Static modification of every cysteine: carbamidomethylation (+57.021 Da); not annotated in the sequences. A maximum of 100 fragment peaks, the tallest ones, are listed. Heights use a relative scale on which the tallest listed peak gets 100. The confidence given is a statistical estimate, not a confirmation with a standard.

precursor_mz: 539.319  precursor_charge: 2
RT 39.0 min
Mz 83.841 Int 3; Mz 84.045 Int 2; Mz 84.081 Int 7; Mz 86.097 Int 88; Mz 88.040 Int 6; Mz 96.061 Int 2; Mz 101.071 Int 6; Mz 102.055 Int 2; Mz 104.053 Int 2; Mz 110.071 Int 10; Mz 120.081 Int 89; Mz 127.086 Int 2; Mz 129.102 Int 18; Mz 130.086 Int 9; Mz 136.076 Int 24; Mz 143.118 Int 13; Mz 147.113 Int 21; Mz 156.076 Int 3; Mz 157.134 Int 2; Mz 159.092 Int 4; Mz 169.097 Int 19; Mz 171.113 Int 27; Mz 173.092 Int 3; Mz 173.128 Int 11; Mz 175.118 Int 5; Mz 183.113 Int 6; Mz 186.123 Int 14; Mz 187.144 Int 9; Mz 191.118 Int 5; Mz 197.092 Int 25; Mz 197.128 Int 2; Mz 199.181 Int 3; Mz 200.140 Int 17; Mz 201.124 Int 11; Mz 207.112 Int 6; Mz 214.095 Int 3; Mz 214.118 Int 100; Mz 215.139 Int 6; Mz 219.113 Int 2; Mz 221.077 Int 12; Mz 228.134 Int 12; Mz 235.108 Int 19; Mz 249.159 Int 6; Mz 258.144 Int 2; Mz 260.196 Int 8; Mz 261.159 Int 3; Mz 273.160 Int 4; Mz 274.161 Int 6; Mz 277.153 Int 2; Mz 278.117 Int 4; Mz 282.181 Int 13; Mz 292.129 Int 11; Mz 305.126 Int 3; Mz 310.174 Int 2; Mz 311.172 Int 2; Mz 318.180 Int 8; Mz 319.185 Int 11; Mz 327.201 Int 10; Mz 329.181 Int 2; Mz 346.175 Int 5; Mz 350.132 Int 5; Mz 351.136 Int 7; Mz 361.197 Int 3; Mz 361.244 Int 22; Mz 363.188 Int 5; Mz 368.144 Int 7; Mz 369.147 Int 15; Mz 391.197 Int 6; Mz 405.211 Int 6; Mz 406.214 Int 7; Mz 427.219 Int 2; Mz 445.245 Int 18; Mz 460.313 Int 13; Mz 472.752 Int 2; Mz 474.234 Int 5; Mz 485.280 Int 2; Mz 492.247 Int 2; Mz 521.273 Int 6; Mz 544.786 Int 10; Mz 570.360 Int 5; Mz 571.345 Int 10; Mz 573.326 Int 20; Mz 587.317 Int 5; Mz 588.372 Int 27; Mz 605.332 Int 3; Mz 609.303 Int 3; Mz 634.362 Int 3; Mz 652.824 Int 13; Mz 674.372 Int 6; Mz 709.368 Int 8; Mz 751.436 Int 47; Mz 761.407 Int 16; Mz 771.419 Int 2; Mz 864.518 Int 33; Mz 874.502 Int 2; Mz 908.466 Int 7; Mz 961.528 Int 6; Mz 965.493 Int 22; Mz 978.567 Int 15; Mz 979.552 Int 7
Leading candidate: VNLYQVTLK
Confidence in the match: 99%
Not ruled out: none found
Mods: none; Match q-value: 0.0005; Source protein: Apolipophorin (PSYICH_LOCUS3168, A0A9P0CET2); Precursor neutral mass: 1076.623 Da; Residues the ladder does not order: none
Identified fragments:
* 214.118 = b2
* 86.097 = imm. L/I
* 751.436 = y6
* 864.518 = y7
* 588.372 = y5
* 197.092 = b2-NH3
* 136.076 = imm. Y
* 361.244 = y3
* 147.113 = y1
* 129.102 = y1-H2O
* 200.140 = int(NL-CO)
* 978.567 = y8
* 186.123 = a2
* 460.313 = y4
* 228.134 = int(NL)
* 292.129 = int(YQ)
* 173.128 = int(VT-CO)
* 201.124 = int(VT)
* 571.345 = y5-NH3
* 327.201 = b3
* 130.086 = y1-NH3
* 187.144 = int(TL-CO)
* 260.196 = y2
* 84.081 = imm. K-NH3
* 249.159 = int(LY-CO)
* 215.139 = int(TL)
* 391.197 = int(NLY)
* 405.211 = int(LYQ)
* 961.528 = y8-NH3
* 183.113 = int(VT-H2O)
* 101.071 = imm. Q
* 570.360 = y5-H2O
* 492.247 = int(YQVT)
* 277.153 = int(LY)
* 197.128 = int(TL-H2O)
* 310.174 = b3-NH3
* 311.172 = int(QVT-H2O)
* 84.045 = imm. Q-NH3
* 329.181 = int(QVT)

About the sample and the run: The sample analysed here came from Psylliodes chrysocephalus. Recorded for this sample: material: whole body, adult females (pool of 4). Proteins were digested with trypsin. The instrument in this experiment was Q Exactive; ions were fragmented by HCD.